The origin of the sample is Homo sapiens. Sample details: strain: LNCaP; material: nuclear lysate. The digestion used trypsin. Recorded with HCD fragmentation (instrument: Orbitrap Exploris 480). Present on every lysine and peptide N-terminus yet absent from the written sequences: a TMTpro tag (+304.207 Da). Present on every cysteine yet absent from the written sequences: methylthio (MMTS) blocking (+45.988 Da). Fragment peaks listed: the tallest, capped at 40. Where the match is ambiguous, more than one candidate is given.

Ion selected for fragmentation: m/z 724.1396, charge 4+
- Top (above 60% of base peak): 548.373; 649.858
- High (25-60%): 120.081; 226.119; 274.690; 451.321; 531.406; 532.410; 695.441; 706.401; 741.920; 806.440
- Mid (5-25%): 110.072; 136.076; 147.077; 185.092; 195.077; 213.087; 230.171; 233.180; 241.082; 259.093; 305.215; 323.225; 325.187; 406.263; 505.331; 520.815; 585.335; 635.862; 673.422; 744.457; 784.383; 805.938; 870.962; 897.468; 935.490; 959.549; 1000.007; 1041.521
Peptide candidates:
1. SDKTEEIAEEEETVFPK (prob. 99%)
PTMs: only the fixed ones | Precursor error: -4.6 ppm | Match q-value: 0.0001 | Neutral mass: 2892.529 Da | Order not shown by the fragments: S1-T4, T13-V14
Fragment assignments: 120.081 (immonium F) | 241.082 (internal EE-H2O) | 259.093 (internal EE) | 274.690 (y2^2) | 305.215 (whole tag) | 451.321 (y1) | 520.815 (b4^2) | 548.373 (y2) | 585.335 (b5^2) | 649.858 (b6^2) | 695.441 (y3) | 706.401 (b7^2) | 741.920 (b8^2) | 806.440 (b9^2) | 870.962 (b10^2) | 935.490 (b11^2) | 1000.007 (b12^2) | 1041.521 (b13-H2O^2)